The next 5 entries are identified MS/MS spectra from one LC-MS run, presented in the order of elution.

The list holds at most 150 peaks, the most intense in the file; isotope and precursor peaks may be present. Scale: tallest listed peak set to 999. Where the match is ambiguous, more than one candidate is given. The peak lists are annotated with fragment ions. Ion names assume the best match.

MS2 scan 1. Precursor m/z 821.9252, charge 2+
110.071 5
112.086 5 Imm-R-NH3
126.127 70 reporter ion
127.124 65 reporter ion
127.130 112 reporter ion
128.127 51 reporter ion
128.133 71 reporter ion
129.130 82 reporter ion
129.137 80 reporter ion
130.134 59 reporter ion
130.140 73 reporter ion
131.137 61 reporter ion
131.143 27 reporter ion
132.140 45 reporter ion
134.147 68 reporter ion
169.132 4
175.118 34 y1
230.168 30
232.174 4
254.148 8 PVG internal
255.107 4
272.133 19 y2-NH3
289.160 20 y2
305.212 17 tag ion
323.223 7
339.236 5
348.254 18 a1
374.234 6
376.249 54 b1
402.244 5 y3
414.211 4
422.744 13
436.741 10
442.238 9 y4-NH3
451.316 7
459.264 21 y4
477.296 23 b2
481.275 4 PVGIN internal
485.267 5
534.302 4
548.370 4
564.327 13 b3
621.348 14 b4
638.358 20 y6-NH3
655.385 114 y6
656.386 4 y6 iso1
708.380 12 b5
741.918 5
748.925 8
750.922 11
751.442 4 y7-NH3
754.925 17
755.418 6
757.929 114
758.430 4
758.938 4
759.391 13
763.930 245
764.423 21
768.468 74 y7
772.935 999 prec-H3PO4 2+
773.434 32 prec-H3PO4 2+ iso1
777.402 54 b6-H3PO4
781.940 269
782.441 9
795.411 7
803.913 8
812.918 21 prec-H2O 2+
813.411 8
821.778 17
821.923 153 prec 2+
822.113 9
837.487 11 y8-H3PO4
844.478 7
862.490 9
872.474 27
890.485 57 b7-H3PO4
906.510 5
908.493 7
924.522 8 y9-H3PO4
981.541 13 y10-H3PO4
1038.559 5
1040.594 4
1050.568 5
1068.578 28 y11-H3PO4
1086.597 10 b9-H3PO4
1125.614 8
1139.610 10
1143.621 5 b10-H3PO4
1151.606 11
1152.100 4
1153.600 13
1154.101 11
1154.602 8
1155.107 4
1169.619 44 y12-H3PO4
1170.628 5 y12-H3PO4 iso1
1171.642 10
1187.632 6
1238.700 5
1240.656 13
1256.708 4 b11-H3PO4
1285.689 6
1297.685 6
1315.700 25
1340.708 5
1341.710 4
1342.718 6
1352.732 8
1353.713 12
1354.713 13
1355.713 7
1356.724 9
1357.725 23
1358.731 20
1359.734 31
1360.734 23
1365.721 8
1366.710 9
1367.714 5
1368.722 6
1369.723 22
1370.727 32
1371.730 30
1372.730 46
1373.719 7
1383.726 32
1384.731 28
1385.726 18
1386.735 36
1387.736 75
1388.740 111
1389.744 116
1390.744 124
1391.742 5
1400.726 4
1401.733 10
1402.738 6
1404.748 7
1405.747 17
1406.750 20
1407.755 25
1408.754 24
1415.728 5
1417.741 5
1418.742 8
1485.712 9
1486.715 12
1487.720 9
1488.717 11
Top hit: [TMTpro]-ATSGSS[Phospho]LPVGINR, 0.98
Mods: a TMTpro tag on the N-terminus and phosphorylation on S6
Share of listed intensity explained: 57%
Backbone bonds with an ion: 11 of 12
Precursor neutral mass: 1641.836 Da

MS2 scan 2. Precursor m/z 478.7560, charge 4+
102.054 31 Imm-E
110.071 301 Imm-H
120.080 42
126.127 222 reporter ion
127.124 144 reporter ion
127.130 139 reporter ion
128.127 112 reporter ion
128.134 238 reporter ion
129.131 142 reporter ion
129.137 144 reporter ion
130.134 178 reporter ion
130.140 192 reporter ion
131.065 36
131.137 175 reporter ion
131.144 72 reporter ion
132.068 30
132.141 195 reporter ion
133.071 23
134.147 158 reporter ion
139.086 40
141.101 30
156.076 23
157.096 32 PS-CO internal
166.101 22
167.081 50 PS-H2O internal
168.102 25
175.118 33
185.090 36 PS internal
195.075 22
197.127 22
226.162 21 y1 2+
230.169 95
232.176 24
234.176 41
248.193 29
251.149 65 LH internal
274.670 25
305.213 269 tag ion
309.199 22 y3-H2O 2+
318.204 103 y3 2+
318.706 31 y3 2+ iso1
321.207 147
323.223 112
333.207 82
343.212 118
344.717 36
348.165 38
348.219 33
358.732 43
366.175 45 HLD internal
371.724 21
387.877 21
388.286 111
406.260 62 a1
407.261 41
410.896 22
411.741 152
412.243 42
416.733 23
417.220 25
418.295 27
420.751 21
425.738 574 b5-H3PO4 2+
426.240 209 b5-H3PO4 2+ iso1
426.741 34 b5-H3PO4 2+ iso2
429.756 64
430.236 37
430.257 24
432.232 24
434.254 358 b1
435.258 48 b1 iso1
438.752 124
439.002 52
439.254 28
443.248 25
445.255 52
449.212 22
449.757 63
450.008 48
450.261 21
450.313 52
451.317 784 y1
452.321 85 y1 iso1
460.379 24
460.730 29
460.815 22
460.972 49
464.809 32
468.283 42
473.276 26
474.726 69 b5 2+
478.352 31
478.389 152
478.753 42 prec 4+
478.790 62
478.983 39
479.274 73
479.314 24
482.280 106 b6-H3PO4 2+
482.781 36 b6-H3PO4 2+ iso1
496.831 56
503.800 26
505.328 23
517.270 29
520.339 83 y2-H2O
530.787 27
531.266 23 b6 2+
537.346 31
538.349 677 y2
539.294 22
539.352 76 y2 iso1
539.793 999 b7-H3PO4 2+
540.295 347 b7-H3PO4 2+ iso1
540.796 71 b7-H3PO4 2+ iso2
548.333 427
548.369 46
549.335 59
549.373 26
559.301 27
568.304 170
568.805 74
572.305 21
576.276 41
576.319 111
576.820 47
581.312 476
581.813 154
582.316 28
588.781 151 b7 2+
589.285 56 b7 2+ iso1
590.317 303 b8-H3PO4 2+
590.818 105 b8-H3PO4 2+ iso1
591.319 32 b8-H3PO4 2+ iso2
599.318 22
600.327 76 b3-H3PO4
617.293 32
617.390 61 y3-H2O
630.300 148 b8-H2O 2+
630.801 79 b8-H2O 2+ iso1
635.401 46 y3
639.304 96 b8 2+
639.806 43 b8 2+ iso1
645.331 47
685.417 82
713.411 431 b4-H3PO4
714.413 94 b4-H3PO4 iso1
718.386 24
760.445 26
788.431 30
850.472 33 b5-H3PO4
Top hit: [TMTpro]-EPS[Phospho]LHLDTPSK[TMTpro], 0.98
Mods: a TMTpro tag on the N-terminus, phosphorylation on S3 and a TMTpro tag on K11
Share of listed intensity explained: 65%
Backbone bonds with an ion: 7 of 10
Precursor neutral mass: 1910.995 Da

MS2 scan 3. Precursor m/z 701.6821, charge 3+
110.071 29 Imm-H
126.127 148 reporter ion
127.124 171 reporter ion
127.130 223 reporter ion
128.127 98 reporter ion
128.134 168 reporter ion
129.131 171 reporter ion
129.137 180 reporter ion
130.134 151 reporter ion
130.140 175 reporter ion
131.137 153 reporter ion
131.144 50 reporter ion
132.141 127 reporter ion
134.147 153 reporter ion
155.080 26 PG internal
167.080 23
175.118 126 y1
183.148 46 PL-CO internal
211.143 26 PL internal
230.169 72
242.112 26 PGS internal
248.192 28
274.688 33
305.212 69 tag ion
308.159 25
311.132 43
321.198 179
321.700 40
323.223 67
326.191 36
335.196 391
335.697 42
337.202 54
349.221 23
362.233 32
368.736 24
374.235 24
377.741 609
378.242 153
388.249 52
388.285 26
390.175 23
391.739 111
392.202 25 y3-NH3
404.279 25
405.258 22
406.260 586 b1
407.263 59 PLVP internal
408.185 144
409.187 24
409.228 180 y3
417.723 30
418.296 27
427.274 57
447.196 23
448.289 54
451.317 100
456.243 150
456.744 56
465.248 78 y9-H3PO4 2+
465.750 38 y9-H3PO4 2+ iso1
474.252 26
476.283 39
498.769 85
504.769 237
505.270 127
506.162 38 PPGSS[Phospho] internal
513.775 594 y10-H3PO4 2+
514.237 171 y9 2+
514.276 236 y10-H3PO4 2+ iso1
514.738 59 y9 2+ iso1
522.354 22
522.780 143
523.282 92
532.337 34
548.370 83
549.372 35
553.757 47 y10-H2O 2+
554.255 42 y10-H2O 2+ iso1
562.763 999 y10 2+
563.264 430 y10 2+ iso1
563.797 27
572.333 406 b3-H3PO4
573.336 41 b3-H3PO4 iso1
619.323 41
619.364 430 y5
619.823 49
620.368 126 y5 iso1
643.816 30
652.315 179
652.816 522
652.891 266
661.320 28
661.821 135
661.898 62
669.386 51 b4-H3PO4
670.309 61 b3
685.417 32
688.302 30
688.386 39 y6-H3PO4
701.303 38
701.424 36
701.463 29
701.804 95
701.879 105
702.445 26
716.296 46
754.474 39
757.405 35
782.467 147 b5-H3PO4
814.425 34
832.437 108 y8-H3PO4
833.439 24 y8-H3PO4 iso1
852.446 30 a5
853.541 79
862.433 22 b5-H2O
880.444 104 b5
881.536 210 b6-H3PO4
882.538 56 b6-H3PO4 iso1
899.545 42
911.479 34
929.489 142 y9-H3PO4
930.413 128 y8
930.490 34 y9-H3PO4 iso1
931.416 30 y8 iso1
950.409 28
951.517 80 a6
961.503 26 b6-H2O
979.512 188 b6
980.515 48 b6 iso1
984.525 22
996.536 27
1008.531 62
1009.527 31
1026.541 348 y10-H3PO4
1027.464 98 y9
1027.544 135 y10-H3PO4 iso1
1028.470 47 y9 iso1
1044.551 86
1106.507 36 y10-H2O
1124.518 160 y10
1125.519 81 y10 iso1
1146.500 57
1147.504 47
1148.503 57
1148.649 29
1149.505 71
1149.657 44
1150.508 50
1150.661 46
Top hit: [TMTpro]-TPS[Phospho]PLVPPGSS[Phospho]PLPHR, 0.95
Mods: a TMTpro tag on the N-terminus, phosphorylation on S3 and phosphorylation on S11
Share of listed intensity explained: 59%
Backbone bonds with an ion: 9 of 15
Precursor neutral mass: 2102.024 Da

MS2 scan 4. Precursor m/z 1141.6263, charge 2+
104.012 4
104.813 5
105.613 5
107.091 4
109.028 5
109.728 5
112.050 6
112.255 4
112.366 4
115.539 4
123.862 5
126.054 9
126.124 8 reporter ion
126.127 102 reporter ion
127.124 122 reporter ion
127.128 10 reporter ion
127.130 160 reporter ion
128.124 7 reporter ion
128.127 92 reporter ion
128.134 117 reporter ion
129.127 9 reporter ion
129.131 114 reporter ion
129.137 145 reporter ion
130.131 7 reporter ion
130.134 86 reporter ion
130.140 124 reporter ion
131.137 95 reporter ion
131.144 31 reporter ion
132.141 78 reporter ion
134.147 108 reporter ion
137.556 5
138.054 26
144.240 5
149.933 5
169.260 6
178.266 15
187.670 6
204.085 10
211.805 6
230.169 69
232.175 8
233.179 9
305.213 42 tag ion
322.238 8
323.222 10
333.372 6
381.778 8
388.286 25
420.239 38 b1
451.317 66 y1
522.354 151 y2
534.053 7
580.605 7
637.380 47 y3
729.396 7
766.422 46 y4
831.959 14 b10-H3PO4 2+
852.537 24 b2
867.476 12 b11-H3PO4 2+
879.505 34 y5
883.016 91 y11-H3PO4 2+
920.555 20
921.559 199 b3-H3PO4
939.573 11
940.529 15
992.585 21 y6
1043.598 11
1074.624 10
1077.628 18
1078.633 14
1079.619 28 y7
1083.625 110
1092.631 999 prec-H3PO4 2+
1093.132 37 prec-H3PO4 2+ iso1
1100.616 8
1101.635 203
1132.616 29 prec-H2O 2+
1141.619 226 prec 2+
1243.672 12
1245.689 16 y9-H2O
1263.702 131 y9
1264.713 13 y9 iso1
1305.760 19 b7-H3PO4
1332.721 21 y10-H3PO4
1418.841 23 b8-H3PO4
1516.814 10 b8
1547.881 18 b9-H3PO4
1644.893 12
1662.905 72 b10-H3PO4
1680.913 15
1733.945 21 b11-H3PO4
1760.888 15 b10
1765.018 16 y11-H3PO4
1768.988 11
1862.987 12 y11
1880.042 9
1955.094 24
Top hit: [TMTpro]-DK[TMTpro]S[Phospho]PSSLLEDAK[TMTpro], 0.90; or [TMTpro]-DK[TMTpro]SPS[Phospho]SLLEDAK[TMTpro], 0.10
The doubt is over which residue is modified.
Mods: a TMTpro tag on the N-terminus, a TMTpro tag on K2, phosphorylation on S3 and a TMTpro tag on K12
Share of listed intensity explained: 83%
Backbone bonds with an ion: 10 of 11
Precursor neutral mass: 2281.238 Da

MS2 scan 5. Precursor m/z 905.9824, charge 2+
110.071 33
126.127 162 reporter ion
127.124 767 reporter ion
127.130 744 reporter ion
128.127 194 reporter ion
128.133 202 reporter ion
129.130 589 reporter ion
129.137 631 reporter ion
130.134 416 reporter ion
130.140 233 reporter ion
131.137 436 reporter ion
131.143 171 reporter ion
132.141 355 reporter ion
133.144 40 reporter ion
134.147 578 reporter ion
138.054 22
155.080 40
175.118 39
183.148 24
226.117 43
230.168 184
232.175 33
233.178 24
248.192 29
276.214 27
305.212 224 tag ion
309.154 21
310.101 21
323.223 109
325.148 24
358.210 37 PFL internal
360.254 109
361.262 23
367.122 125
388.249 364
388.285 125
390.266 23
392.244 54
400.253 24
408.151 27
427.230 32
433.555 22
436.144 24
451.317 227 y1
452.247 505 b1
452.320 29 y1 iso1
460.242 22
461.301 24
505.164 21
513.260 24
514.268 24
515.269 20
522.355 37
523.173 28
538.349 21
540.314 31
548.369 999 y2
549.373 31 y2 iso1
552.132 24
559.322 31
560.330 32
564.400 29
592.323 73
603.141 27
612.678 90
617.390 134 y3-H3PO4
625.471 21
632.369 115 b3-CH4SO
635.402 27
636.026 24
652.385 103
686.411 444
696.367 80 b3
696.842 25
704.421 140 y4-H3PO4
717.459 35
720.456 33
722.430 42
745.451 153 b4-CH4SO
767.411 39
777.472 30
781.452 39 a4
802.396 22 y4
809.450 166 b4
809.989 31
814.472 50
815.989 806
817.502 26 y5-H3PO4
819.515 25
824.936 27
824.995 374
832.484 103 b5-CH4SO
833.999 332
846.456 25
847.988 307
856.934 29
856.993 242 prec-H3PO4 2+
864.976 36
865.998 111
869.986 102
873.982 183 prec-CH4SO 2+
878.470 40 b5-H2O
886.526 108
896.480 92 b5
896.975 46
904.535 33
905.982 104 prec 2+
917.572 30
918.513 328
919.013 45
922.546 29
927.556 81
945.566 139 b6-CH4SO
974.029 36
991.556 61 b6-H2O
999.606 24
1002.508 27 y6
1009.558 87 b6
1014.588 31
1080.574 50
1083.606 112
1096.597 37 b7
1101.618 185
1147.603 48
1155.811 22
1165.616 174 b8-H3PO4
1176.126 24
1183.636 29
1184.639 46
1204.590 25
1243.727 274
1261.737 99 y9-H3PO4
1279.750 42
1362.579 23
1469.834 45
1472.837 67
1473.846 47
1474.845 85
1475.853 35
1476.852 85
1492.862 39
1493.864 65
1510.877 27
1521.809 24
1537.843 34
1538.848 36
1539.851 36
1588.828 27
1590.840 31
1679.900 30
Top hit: [TMTpro]-M[Oxidation]PFLSISS[Phospho]PK[TMTpro], 0.95
Mods: a TMTpro tag on the N-terminus, oxidation on M1, phosphorylation on S8 and a TMTpro tag on K10
Share of listed intensity explained: 56%
Backbone bonds with an ion: 8 of 9
Precursor neutral mass: 1809.950 Da

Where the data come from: Protein digestion was performed with trypsin. Fragmentation was done with HCD.